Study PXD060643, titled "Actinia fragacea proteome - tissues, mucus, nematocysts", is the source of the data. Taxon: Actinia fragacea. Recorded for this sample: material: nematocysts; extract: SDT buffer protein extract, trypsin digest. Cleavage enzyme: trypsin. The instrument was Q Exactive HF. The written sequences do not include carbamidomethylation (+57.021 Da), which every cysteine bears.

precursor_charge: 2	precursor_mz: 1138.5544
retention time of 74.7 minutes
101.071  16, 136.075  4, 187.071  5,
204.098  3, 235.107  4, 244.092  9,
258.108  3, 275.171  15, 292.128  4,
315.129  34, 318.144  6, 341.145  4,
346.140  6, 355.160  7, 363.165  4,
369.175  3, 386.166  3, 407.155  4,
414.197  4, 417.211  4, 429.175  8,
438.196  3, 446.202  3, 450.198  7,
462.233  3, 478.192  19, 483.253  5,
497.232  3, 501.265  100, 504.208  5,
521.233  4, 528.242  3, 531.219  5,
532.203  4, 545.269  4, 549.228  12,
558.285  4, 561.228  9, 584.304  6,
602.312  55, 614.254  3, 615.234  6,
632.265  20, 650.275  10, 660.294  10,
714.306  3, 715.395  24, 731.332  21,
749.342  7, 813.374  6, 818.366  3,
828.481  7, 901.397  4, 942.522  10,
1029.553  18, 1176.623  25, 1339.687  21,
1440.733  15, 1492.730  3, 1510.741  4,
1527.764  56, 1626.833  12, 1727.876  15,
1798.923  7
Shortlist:
1. ADQYATVSTYFSNIITPEGAK, firm, 99%
Mods: none
Molecular formula: C102H154N24O35
Error: -2.9 ppm
Intensity explained: 85%
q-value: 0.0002
Observed mass: 2275.094 Da
Peaks accounted for:
m/z 275.171: y3
m/z 501.265: y5
m/z 602.312: y6
m/z 715.395: y7
m/z 828.481: y8
m/z 942.522: y9
m/z 1029.553: y10
m/z 1176.623: y11
m/z 1339.687: y12
m/z 1440.733: y13
m/z 1527.764: y14
m/z 1626.833: y15
m/z 1727.876: y16
m/z 1798.923: y17
m/z 187.071: b2
m/z 315.129: b3
m/z 478.192: b4
m/z 549.228: b5
m/z 650.275: b6
m/z 749.342: b7
m/z 483.253: y5-18
m/z 584.304: y6-18
m/z 1510.741: y14-17
m/z 531.219: b5-18
m/z 532.203: b5-17
m/z 632.265: b6-18
m/z 731.332: b7-18
m/z 818.366: b8-18
m/z 450.198: a4
m/z 521.233: a5
m/z 235.107: int YA
m/z 244.092: int DQ
m/z 258.108: int EGA
m/z 292.128: int QY
m/z 355.160: int PEGA
m/z 363.165: int QYA
m/z 407.155: int DQY
m/z 462.233: int FSNI
m/z 101.071: imm(Q)
m/z 136.075: imm(Y)